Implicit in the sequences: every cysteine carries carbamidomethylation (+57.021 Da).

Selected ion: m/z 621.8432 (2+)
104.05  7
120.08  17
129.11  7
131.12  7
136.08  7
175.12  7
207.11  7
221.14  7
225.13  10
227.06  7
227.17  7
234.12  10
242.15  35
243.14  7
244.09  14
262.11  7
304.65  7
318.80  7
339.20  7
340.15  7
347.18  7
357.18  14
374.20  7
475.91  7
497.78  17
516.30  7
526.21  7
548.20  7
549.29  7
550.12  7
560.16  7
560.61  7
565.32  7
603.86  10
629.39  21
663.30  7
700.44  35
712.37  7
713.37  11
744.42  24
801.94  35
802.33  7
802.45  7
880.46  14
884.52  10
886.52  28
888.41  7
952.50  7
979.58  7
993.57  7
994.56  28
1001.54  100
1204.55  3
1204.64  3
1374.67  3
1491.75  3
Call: IQDWADLILR
Confidence: probable, 90%
Chemical formula: C57H91N15O16 | Calculated monoisotopic mass: 1241.6768 Da | Mass error: -4.0 ppm | Matched intensity: 37% | Bonds covered: 4 of 9 | Taxon: Actinidia chinensis | Order not fixed by the main ion series: I1-Q2, D6-R10
Explained peaks: b2-NH3 (225.13), b2 (242.15), b3-NH3 (340.15), b3 (357.18), y5 (629.39), y6 (700.44), y7 (886.52), y8 (1001.54)

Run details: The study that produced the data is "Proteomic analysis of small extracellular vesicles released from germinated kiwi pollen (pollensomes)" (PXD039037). The biological material was derived from Actinidia chinensis. Recorded for this sample: material: extracellular vesicles from pollen; treatment: germinated pollen; medium: germination medium (10% sucrose, boric acid, calcium nitrate). Protease for the digest: trypsin. Mass spectrometer used: TripleTOF 6600.